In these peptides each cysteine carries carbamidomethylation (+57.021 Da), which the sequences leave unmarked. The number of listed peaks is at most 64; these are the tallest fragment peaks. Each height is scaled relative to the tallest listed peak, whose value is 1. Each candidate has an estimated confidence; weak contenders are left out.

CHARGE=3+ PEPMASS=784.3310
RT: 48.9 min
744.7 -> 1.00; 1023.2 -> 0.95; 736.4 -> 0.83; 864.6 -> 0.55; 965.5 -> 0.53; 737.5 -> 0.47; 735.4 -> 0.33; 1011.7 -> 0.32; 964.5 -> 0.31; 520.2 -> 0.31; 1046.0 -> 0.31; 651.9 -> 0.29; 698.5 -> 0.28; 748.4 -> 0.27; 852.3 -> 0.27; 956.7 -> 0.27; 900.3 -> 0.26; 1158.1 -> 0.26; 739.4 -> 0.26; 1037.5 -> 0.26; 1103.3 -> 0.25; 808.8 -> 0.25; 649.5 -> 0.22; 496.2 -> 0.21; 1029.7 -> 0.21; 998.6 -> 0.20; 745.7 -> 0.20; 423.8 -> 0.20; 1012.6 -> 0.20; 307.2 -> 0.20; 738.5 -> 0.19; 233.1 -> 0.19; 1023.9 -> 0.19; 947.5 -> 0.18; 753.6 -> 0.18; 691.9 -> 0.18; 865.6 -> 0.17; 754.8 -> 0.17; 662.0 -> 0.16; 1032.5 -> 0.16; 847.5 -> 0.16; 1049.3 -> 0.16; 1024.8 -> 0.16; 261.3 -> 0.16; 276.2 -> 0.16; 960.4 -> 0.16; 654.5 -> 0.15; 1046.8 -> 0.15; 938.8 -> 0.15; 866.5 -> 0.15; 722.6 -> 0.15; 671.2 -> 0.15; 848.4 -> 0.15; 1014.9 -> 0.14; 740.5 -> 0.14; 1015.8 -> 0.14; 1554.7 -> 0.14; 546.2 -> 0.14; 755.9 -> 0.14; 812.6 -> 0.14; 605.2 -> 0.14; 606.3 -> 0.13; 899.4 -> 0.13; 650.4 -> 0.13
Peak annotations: y2 +CK (307.2); y4 +NV (520.2); y5 +E (649.5); y6 +S (736.4); y7 +Q (864.6); y8 +F (1011.7); y17(2+) (964.5); y18(2+) +Y (1046.0); b2 +FI (261.3); b6 (698.5); b9 +QGN(+0.98) (998.6); b12(2+) +NNN (671.2); b13(2+) +F (744.7); b14(2+) +Q (808.8); b15(2+) +S (852.3); b18(2+) +ENV (1023.2); y7-NH3 (847.5); b11-H2O(2+) (605.2); b12-H2O(2+) (662.0); y6 M+1 (737.5); y7 M+1 (865.6); y8 M+1 (1012.6)
First choice: FIYGGCQGN(+0.98)NNNFQSENVCK (prob. 35%) / FIYGGCQGNN(+0.98)NNFQSENVCK (prob. 20%) / FIYGGCQGNNN(+0.98)NFQSENVCK (prob. 20%) / FIYGGCQ(+0.98)GNNNNFQSENVCK (prob. 15%)
Precursor neutral mass: 2349.971 Da

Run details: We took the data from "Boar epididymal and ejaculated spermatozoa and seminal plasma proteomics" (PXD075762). The analysed material came from Sus scrofa domesticus. Experimental condition: strain: Pietrain; material: epididymal spermatozoa; health: mature fertile; fraction: gel band 18; extract: SDS extraction, SDS-PAGE in-gel tryptic digest. The digesting enzyme was trypsin. Which instrument and fragmentation? LTQ Orbitrap Velos and CID. The fragment scans are low resolution (about ±0.5 m/z).